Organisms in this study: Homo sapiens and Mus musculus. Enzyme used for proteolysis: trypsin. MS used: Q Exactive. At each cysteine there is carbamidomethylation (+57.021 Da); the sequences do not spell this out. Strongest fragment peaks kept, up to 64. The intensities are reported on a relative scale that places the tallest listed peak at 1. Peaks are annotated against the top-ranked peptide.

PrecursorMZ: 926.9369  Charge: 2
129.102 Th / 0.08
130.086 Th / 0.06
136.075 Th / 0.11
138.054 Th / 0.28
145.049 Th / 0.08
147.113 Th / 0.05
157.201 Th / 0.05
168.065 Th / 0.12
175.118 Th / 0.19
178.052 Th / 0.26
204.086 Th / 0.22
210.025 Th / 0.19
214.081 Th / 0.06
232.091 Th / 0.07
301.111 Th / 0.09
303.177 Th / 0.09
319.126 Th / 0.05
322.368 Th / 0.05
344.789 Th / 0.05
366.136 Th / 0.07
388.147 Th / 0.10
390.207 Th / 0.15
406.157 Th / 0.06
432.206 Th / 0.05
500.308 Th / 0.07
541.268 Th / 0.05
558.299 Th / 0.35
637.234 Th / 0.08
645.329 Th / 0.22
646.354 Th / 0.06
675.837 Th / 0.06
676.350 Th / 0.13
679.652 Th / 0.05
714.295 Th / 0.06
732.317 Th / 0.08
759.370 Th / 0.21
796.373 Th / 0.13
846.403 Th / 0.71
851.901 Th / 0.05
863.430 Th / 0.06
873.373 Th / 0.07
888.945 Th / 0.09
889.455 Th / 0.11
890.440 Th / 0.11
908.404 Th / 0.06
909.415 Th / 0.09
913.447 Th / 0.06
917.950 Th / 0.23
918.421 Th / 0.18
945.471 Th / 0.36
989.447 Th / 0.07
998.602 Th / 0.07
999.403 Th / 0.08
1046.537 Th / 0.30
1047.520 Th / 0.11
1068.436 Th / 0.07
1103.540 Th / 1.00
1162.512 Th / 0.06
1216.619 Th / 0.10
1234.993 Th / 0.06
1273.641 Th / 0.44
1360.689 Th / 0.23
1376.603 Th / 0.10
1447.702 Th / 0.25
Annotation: 175.118: y1 +R | 303.177: y2 +Q | 390.207: y3 +S | 558.299: y5 +PA | 645.329: y6 +S | 759.370: y7 +N | 846.403: y8 +S | 945.471: y9 +V | 1046.537: y10 +T | 1103.540: y11 +G | 1216.619: y12 +L | 1273.641: y13 +G | 1360.689: y14 +S | 1447.702: y15 +S | 232.091: b3 +SSG | 319.126: b4 +S | 406.157: b5 +S | 637.234: b8 +SSG | 908.404: b11 +LGT | 541.268: y5-NH3 | 214.081: b3-H2O | 301.111: b4-H2O | 388.147: b5-H2O | 732.317: b9-H2O | 989.447: b12-H2O | 918.421: precursor-NH3++
ID: SSGSSSSGLGTVSNSPASQR (confident)
Modifications: none | Precursor mass error: +1.8 ppm | Bond coverage: 16 of 19 | Organism: Homo sapiens | Measured neutral mass: 1851.859 Da